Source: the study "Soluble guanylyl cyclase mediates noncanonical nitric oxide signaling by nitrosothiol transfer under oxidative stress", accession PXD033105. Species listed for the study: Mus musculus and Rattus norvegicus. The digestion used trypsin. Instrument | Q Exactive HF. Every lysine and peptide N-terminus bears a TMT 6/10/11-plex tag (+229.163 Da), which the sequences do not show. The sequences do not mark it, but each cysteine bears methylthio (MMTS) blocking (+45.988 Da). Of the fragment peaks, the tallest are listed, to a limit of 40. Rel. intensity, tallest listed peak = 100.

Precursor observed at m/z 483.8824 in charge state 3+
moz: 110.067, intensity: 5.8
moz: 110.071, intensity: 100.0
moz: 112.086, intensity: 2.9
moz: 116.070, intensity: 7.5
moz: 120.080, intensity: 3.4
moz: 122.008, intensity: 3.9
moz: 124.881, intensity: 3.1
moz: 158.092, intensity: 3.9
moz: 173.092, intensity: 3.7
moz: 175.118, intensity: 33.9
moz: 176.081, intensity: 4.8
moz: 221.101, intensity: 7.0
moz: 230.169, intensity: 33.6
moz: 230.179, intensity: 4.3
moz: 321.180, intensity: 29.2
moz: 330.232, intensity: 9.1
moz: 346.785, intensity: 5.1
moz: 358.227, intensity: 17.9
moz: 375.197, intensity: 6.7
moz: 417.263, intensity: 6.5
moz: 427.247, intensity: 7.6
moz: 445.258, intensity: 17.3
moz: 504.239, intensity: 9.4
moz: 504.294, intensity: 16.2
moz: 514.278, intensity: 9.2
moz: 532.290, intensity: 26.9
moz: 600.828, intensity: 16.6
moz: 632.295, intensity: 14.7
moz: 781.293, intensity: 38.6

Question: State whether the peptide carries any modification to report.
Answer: None.

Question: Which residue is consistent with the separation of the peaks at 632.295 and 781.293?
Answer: The match is cysteine (C) with methylthio (MMTS) blocking: gap 148.998, residue mass 148.997.

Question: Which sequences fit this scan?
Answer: QSSHCQEAER [99%]

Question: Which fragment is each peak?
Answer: 110.071 -> imm(H), 781.293 -> y6, 175.118 -> y1, 230.169 -> whole tag, 532.290 -> b3, 358.227 -> b1, 445.258 -> b2, 504.294 -> a3, 632.295 -> y5, 504.239 -> y4, 514.278 -> b3-18, 330.232 -> a1, 427.247 -> b2-18, 375.197 -> y3, 417.263 -> a2, 158.092 -> y1-17, 112.086 -> imm(R-17)

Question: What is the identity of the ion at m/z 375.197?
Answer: Assignment for m/z 375.197: y3, i.e. the last 3 residues (AER), charge 1+.